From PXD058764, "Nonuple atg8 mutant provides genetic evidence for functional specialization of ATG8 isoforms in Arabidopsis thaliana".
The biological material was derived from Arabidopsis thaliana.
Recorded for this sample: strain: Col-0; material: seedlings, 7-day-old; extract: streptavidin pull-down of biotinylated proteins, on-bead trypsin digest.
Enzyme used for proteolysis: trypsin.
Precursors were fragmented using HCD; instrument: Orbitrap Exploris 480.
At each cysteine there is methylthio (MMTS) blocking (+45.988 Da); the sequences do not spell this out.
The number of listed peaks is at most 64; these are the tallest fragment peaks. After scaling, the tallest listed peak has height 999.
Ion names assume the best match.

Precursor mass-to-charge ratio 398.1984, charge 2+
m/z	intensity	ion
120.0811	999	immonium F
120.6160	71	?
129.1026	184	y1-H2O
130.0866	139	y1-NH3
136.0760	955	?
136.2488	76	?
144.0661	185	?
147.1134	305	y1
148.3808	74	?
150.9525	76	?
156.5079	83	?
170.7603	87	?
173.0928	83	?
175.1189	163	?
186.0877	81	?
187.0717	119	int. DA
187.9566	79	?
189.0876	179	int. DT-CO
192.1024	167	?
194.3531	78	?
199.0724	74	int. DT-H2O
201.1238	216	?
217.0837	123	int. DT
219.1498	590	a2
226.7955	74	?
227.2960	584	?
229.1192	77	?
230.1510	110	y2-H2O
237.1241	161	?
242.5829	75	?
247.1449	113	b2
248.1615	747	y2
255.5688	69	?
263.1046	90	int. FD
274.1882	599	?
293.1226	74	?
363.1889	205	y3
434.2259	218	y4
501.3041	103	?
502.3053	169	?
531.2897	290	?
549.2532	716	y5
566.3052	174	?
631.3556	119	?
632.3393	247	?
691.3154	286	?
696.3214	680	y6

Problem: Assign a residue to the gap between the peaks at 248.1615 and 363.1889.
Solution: Subtraction gives 115.0274, which matches the residue mass of aspartate (D) (115.0269).

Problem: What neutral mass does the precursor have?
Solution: 794.382 Da = 2 × (m/z − 1.00728).

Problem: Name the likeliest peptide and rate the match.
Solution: VFDADTK
Reliability: 99%

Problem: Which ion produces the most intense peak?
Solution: At m/z 120.0811 the ion is immonium F, which denotes the immonium ion of phenylalanine.

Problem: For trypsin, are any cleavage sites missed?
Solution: None were missed.